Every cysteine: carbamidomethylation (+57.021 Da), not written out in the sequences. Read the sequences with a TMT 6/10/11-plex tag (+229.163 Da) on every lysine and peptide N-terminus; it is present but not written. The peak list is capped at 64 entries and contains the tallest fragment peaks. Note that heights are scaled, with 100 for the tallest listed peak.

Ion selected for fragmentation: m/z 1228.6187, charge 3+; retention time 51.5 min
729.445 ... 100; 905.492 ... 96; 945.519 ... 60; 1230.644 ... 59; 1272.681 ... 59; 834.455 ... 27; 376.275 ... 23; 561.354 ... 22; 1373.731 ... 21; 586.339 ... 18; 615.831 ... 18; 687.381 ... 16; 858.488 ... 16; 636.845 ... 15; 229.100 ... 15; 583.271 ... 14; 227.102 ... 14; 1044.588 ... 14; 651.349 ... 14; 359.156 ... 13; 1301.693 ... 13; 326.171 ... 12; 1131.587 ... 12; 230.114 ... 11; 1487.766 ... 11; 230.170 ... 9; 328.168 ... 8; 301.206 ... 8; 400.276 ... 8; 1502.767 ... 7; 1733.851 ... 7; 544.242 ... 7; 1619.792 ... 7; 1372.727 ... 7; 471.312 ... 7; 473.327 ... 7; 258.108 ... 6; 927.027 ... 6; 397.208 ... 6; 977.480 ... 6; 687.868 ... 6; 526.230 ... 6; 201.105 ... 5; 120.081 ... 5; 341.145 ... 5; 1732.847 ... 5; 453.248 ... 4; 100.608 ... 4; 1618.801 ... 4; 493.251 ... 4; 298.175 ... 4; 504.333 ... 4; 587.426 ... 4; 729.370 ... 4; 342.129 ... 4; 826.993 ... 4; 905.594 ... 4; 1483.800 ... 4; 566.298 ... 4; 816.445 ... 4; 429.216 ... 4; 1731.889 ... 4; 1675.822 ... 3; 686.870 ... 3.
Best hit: AVADTFAPEVAADM[Oxidation]GGGFTQETPMVSEPAGQK, 90%
Modified residues: oxidation on M14; Calculated monoisotopic mass: 3682.7901 Da; Share of listed intensity explained: 85%; Cleavages seen: 23 of 31; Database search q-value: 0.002; Precursor neutral mass: 3682.834 Da; Stretches of unproven order: P8-E9, M14-F18, T19-Q20, P23-M24, P28-A29
Fragment matches:
729.445 ... 100 "y5"; 905.492 ... 96 "b7"; 945.519 ... 60 "y7"; 1230.644 ... 59 "b10"; 1272.681 ... 59 "y10"; 834.455 ... 27 "b6"; 376.275 ... 23 "y1"; 561.354 ... 22 "y3"; 1373.731 ... 21 "y11"; 586.339 ... 18 "b4"; 615.831 ... 18 "unassigned"; 687.381 ... 16 "b5"; 858.488 ... 16 "y6"; 636.845 ... 15 "y10++"; 229.100 ... 15 "internal-PM"; 583.271 ... 14 "internal-PEVAAD"; 227.102 ... 14 "internal-PE"; 1044.588 ... 14 "y8"; 651.349 ... 14 "unassigned"; 359.156 ... 13 "internal-TQE"; 1301.693 ... 13 "b11"; 326.171 ... 12 "internal-PEV"; 1131.587 ... 12 "b9"; 230.114 ... 11 "internal-TQ"; 1487.766 ... 11 "b13"; 230.170 ... 9 "whole tag"; 328.168 ... 8 "internal-PMV"; 301.206 ... 8 "b1"; 400.276 ... 8 "b2"; 1502.767 ... 7 "y12"; 1733.851 ... 7 "unassigned"; 544.242 ... 7 "internal-PMVSE"; 1619.792 ... 7 "unassigned"; 1372.727 ... 7 "b12"; 471.312 ... 7 "b3"; 473.327 ... 7 "unassigned"; 258.108 ... 6 "internal-QE"; 927.027 ... 6 "unassigned"; 397.208 ... 6 "internal-APEV"; 977.480 ... 6 "unassigned"; 687.868 ... 6 "unassigned"; 526.230 ... 6 "unassigned"; 201.105 ... 5 "internal-PM-CO"; 120.081 ... 5 "immonium F"; 341.145 ... 5 "internal-TQE-H2O"; 1732.847 ... 5 "unassigned"; 453.248 ... 4 "unassigned"; 100.608 ... 4 "unassigned"; 1618.801 ... 4 "unassigned"; 493.251 ... 4 "unassigned"; 298.175 ... 4 "unassigned"; 504.333 ... 4 "y2"; 587.426 ... 4 "unassigned"; 729.370 ... 4 "unassigned"; 342.129 ... 4 "unassigned"; 826.993 ... 4 "unassigned"; 905.594 ... 4 "unassigned"; 1483.800 ... 4 "unassigned"; 566.298 ... 4 "unassigned"; 816.445 ... 4 "b6-H2O"; 429.216 ... 4 "internal-TPMV"; 1731.889 ... 4 "y14"; 1675.822 ... 3 "unassigned"; 686.870 ... 3 "unassigned".

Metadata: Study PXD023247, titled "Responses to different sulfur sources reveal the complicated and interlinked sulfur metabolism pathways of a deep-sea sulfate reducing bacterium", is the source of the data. Sample: Oceanidesulfovibrio marinus. Proteolysis was carried out with trypsin. The spectra come from Q Exactive Plus, and fragmentation was by HCD.